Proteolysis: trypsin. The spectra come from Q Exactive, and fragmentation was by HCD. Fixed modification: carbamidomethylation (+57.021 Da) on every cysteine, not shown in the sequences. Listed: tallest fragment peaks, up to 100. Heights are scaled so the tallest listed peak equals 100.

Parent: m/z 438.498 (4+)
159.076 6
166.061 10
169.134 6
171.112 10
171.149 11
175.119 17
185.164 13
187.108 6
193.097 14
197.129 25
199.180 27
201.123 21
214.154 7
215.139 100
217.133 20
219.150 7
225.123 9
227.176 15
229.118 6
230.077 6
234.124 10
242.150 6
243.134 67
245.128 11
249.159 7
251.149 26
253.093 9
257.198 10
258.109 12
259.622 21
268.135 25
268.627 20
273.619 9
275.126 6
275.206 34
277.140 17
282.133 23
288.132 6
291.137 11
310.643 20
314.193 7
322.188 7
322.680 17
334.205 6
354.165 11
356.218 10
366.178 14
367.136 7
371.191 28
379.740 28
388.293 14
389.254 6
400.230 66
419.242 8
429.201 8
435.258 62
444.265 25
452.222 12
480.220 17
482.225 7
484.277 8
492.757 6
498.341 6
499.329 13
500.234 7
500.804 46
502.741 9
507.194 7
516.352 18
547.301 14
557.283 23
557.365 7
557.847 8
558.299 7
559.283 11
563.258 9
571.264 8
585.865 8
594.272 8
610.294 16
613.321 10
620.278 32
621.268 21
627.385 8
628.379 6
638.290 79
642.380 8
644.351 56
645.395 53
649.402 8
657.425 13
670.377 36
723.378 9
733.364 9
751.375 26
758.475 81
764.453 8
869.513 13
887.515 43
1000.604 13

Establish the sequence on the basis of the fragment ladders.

The precursor sits at m/z 438.498 with charge 4+, so the neutral mass is 1749.963 Da.

y series (read from the C-terminus; start 19.018, water plus a proton):
y2 275.206: +256.188 = maybe K + K
y3 388.293: +113.087 = L/I
y4 516.352: +128.059 = Q
y5 645.395: +129.043 = E
y6 758.475: +113.080 = L/I
y7 887.515: +129.040 = E
y8 1000.604: +113.089 = L/I
Step from the final y ion to the whole peptide (MH+): 750.37 = a stretch of undetermined residues

Here is the b series, read from the N-terminus and starting from a proton (1.007):
b2 251.149: +250.142 = perhaps H + L/I (order unknown)
b3 366.178: +115.029 = D
b4 480.220: +114.042 = N
b6 638.290: +158.070 = perhaps A + S, or G + T (order unknown)
b7 751.375: +113.085 = L/I

What the steps support is (250.142 Da)DN(158.070 Da)LLELEQL(256.188 Da); they leave the rest open. L is written for L/I.

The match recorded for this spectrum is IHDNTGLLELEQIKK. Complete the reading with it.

250.142: IH, 250.143 by calculation
158.070: TG, 158.069 by calculation
256.188: KK, 256.190 by calculation
The peptide's calculated mass is 1749.962 Da.

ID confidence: 0.99
Ion assignments: 159.076 is internal TG, 171.112 is internal GL, 199.180 is internal LL-CO, 214.154 is internal QI-CO, 215.139 is internal LE-CO, 225.123 is internal LE-H2O, 227.176 is internal LL, 230.077 is internal DN, 242.150 is internal QI, 243.134 is internal LE, 251.149 is b2, 253.093 is internal HD, 257.198 is y2-H2O, 258.109 is internal EQ, 275.206 is y2, 282.133 is b5-H2O++, 291.137 is b5++, 310.643 is b6-H2O++, 314.193 is y5-H2O++, 334.205 is y8+++, 356.218 is internal LLE, 366.178 is b3, 367.136 is internal HDN, 371.191 is internal LEQ, 379.740 is y6++, 388.293 is y3, 435.258 is y7-H2O++, 444.265 is y7++, 480.220 is b4, 484.277 is internal LEQI, 498.341 is y4-H2O, 499.329 is y4-NH3, 500.234 is internal ELEQ, 500.804 is y8++, 516.352 is y4, 563.258 is b5-H2O, 585.865 is y10++, 610.294 is a6, 620.278 is b6-H2O, 621.268 is b6-NH3, 627.385 is y5-H2O, 628.379 is y5-NH3, 638.290 is b6, 645.395 is y5, 723.378 is a7, 733.364 is b7-H2O, 751.375 is b7, 758.475 is y6, 869.513 is y7-H2O, 887.515 is y7, 1000.604 is y8